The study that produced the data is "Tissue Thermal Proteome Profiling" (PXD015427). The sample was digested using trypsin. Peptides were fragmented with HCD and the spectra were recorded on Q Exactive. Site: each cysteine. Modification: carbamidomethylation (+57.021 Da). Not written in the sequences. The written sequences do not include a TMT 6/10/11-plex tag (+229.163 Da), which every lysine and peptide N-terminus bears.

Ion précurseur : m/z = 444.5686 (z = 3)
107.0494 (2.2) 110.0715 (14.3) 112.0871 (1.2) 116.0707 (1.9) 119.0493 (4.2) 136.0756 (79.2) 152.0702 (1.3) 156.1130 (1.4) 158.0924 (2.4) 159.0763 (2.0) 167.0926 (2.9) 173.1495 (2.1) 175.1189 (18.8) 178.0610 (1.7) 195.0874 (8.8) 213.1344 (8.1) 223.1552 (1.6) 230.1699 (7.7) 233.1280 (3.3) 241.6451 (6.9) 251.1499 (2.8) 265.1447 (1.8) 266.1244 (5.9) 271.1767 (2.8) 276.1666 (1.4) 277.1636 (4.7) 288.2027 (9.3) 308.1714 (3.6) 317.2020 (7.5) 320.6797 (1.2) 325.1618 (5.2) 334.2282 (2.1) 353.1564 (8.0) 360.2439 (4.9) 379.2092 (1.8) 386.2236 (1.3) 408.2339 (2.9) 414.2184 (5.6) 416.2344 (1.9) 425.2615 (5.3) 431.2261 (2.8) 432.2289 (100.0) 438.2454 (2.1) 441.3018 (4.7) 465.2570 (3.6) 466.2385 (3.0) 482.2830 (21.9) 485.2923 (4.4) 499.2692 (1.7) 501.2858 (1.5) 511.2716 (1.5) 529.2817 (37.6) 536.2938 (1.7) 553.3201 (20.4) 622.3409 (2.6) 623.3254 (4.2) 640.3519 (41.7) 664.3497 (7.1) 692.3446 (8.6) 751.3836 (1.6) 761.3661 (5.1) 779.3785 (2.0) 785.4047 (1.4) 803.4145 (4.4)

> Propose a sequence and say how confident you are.
1. SDPYSAGHLR (confident, 99%)

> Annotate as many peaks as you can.
y1 +R 175.1189 | y2 +L 288.2027 | y3 +H 425.2615 | y3^2 213.1344 | y4 +G 482.2830 | y4^2 241.6451 | y5 +A 553.3201 | y5^2 277.1636 | y6 +S 640.3519 | y6^2 320.6797 | y7 +Y 803.4145 | b1 +S 317.2020 | b2 +D 432.2289 | b3 +P 529.2817 | b4 +Y 692.3446 | b5 +S 779.3785 | y1-NH3 158.0924 | y2-NH3 271.1767 | y3-NH3 408.2339 | y4-NH3 465.2570 | y5-NH3 536.2938 | y6-H2O 622.3409 | y6-NH3 623.3254 | y7-H2O 785.4047 | b2-H2O 414.2184 | b3-H2O 511.2716 | b5-H2O 761.3661 | a3 501.2858 | a4 664.3497 | a5 751.3836 | internal-SA 159.0763 | internal-GH-CO 167.0926 | internal-GH 195.0874 | internal-HL-CO 223.1552 | internal-HL 251.1499 | internal-AGH 266.1244 | internal-GHL 308.1714 | internal-SAGH 353.1564 | internal-AGHL 379.2092 | Imm-H 110.0715 | Imm-R-NH3 112.0871 | Imm-Y 136.0756 | tag ion 230.1699

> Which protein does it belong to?
Bromodomain containing 4 (Brd4, D3ZGX8), residues 1307 to 1316.

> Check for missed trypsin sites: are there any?
No site was missed.

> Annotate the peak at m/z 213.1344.
The signal at m/z 213.1344 is annotated y3^2: the last 3 residues (HLR), charge 2+.

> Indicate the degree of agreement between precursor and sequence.
The calculated m/z comes out at 444.5684, for an error of +0.5 ppm.